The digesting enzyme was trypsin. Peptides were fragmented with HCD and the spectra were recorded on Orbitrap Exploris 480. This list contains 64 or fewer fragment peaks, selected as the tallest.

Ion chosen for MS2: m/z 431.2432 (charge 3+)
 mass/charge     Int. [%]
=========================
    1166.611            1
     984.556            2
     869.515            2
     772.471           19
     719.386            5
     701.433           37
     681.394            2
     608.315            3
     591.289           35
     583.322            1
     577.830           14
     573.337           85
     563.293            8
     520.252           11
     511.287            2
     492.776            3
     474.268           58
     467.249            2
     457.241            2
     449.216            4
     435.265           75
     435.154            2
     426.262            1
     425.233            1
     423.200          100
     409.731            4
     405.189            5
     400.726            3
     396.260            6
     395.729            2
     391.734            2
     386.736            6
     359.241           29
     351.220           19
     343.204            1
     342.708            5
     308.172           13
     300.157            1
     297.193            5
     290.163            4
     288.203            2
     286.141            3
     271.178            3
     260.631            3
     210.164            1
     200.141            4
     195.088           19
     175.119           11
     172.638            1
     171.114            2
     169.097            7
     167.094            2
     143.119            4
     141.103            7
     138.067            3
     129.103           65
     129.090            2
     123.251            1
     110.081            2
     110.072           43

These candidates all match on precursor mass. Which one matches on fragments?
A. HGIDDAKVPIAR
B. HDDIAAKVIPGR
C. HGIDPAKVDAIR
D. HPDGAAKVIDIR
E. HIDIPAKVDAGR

Selected: C, HGIDPAKVDAIR. Matched fragment ions of the b and y series: 11 for A, 3 for B, 23 for C, 3 for D and 2 for E.

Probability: 99%
Matched peaks: {"y1": 175.119, "y2": 288.203, "y3": 359.241, "y4": 474.268, "y5": 573.337, "y6": 701.433, "y6++": 351.220, "y7": 772.471, "y7++": 386.736, "y8": 869.515, "y8++": 435.265, "y9": 984.556, "y9++": 492.776, "y11++": 577.830, "b2": 195.088, "b3": 308.172, "b4": 423.200, "b5": 520.252, "b5++": 260.631, "b6": 591.289, "b7": 719.386, "b8++": 409.731, "b9++": 467.249, "y2-NH3": 271.178, "y4-NH3": 457.241, "y6-NH3++": 342.708, "y8-H2O++": 426.262, "b3-H2O": 290.163, "b4-H2O": 405.189, "b8-H2O++": 400.726, "a2": 167.094, "a6": 563.293, "internal PA-CO": 141.103, "internal GI-CO": 143.119, "internal PA": 169.097, "internal GI": 171.114, "internal AK": 200.141, "internal GID": 286.141, "internal PAK": 297.193, "internal DAI": 300.157, "internal PAKV": 396.260, "internal PAKVD": 511.287, "imm H": 110.072}